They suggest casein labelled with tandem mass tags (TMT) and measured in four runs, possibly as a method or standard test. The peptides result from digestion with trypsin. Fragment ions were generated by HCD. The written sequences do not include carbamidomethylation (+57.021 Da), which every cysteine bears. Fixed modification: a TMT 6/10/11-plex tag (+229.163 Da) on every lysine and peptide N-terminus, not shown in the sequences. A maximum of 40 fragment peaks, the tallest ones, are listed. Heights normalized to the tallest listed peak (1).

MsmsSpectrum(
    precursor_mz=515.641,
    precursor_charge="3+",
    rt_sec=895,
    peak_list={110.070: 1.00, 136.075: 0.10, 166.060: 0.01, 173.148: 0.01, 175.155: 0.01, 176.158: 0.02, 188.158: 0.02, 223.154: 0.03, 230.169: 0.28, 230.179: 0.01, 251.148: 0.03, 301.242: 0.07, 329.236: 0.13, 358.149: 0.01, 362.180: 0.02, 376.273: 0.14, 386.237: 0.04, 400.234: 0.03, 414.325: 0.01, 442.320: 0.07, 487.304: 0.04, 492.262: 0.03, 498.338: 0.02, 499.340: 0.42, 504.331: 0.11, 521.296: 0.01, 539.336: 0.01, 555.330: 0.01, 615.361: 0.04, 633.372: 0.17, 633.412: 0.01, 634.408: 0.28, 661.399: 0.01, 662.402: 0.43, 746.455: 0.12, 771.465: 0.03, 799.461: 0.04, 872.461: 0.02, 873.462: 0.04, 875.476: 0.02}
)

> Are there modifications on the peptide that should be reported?
No.

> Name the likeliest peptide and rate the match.
VIGYHLEQK
Estimated confidence: very high, 99%
Close rivals: none found

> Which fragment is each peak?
[(376.27, "y1 +K"), (504.33, "y2 +Q"), (633.37, "y3 +E"), (746.46, "y4 +L"), (329.24, "b1 +V"), (442.32, "b2 +I"), (499.34, "b3 +G"), (662.40, "b4 +Y"), (799.46, "b5 +H"), (400.23, "b5^2+"), (521.30, "b7^2+ +LE"), (487.30, "y2-NH3"), (615.36, "y3-H2O"), (301.24, "a1"), (414.33, "a2"), (634.41, "a4"), (771.47, "a5"), (223.15, "int. HL-CO"), (251.15, "int. HL"), (358.15, "int. GYH"), (110.07, "imm H"), (136.08, "imm Y"), (230.17, "intact tag")]

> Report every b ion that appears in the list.
b1, b2, b3, b4, b5 and b7.

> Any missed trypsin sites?
None were missed.

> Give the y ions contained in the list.
y1, y2, y3 and y4.

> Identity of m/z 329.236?
m/z 329.236 is identified as b1, representing the first residue (V), charge 1+.